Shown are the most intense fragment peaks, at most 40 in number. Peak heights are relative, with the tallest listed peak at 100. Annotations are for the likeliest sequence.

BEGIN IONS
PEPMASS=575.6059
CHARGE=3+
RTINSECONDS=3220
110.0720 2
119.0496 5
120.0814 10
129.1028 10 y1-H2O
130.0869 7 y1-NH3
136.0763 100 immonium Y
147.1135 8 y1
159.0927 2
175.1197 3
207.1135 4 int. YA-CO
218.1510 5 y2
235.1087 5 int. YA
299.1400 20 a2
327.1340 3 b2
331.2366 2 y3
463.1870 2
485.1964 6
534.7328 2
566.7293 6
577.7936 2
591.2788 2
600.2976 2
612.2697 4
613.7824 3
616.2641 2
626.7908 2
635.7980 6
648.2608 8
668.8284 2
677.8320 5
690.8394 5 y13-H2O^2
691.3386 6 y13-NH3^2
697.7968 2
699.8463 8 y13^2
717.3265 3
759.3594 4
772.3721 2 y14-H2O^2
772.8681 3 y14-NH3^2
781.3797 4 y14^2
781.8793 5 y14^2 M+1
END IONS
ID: YYAETVSTLNDVLAK with a calcium ion in place of two protons (+37.947 Da); the site is not settled, 40% / none of these, 60%

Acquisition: The protease used was trypsin. Fragment ions were generated by HCD.